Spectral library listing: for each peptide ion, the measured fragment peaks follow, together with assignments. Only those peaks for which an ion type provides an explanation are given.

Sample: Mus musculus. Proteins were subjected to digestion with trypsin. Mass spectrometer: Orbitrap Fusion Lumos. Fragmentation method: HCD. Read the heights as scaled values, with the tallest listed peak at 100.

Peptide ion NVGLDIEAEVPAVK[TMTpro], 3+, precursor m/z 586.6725
451.3204=100 = y1; 718.4789=65 = y4; 550.3889=64 = y2; 169.0973=47 = internal PA; 621.4263=40 = y3; 186.1238=31 = a2; 359.7430=28 = y4(2+); 141.1023=27 = internal PA-28
214.1186=17 = b2; 305.2149=11 = whole tag; 102.0550=8 = E immonium; 268.1667=7 = internal VPA; 499.2530=7 = b5; 941.4570=6 = b9; 201.0869=6 = internal EA; 286.1396=6 = internal GLD
201.1233=5 = internal LD-28; 795.3892=5 = b8-17; 271.1412=5 = b3; 330.1300=4 = internal EAE; 612.3348=4 = b6; 724.3552=4 = b7-17; 741.3790=4 = b7; 595.3110=4 = b6-17
812.4175=4 = b8; 924.4354=4 = b9-17; 312.1191=3 = internal EAE-18; 229.1182=3 = internal LD; 482.2257=3 = b5-17; 429.1992=3 = internal DIEA
Match confidence: 99%

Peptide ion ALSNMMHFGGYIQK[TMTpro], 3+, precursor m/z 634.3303
451.3202=100 = y1; 579.3791=83 = y2; 157.1336=79 = a2; 562.3521=43 = y2-17; 136.0757=32 = Y immonium; 185.1285=25 = b2; 1046.4562=17 = b10; 110.0714=17 = H immonium
1210.5214=17 = b11 iso1; 281.6781=16 = y2-17(2+); 692.4635=16 = y3; 969.5703=15 = y6; 1209.5192=14 = b11; 305.2147=13 = whole tag; 1181.5251=13 = a11; 561.3696=13 = y2-18
202.0824=13 = internal SN; 1116.6383=11 = y7; 333.1229=11 = internal SNM; 785.3434=10 = b7; 285.1348=9 = internal HF; 932.4125=8 = b8; 269.1068=8 = internal MH; 627.8538=7 = y8(2+) iso1
859.4335=7 = y12(2+) iso1; 226.1640=6 = y1(2+); 627.3527=6 = y8(2+); 757.3498=5 = a7; 101.0710=5 = Q immonium; 399.1780=5 = internal HFGG; 912.5510=4 = y5; 257.1398=4 = internal HF-28
1029.4373=4 = b10-17; 290.1934=4 = y2(2+); 517.2451=4 = b5; 514.1906=4 = internal NMMH; 400.1479=4 = internal MMH; 858.9301=4 = y12(2+); 242.1502=3 = internal IQ; 416.1752=3 = internal MHF
1192.4998=3 = b11-17; 272.1602=3 = b3; 904.4173=3 = a8; 120.0808=3 = F immonium
Match confidence: 99%

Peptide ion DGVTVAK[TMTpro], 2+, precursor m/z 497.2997
522.3580=100 = y2; 451.3207=47 = y1; 355.1617=37 = b4-18; 621.4269=25 = y3; 173.1287=24 = internal VT-28; 722.4747=20 = y4; 201.1236=14 = internal VT; 272.1245=13 = b3
373.1722=12 = b4; 305.2150=7 = whole tag; 244.1296=7 = a3; 183.1131=7 = internal VT-18; 173.0560=6 = b2; 454.2303=4 = b5-18; 240.1347=4 = internal GVT-18; 258.1456=3 = internal GVT
145.0609=1 = a2; 254.1139=1 = b3-18; 504.3484=1 = y2-18
Match confidence: 95%